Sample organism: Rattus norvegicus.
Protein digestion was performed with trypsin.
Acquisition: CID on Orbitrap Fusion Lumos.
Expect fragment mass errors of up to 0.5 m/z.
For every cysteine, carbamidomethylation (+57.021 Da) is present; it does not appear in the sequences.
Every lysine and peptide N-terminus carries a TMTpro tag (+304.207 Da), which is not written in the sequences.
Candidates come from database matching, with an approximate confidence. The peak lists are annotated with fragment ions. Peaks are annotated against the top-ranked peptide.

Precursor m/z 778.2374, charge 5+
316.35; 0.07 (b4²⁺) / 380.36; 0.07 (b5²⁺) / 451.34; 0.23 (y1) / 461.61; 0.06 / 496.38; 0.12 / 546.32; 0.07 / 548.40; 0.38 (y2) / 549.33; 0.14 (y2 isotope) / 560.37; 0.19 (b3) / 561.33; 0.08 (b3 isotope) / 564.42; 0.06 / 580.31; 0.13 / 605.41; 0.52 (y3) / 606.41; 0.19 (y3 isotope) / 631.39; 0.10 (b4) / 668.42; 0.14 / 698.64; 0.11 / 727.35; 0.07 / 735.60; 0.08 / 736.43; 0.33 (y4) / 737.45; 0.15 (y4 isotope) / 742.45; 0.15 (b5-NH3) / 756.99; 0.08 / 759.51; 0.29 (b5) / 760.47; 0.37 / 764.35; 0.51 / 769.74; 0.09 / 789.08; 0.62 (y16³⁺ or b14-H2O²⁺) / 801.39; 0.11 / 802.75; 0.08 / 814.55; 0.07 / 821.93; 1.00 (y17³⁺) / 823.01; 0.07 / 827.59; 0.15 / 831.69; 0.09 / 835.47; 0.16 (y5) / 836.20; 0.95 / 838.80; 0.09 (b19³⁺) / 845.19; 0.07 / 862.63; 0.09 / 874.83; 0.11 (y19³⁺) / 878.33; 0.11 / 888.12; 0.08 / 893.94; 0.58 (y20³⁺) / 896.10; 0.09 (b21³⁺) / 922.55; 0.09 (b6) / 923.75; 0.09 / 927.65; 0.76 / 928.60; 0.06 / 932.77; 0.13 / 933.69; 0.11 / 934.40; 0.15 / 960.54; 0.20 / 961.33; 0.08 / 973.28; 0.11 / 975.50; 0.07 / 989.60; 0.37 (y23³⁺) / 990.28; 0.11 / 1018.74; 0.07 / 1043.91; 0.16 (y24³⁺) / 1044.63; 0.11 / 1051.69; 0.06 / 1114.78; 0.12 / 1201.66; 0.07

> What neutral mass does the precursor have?
The m/z less the proton mass (1.00728), all multiplied by 5, is 3886.151 Da.

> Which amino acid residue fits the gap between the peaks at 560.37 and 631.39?
The residue matching the gap of 71.02 is alanine (A), residue mass 71.04.

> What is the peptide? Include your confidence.
IAAAQYSVTGSAVARAVCKATTHEVMGPK (confidence 0.99)

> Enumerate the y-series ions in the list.
y1, y2, y3, y4, y5, y17, y19, y20, y23 and y24.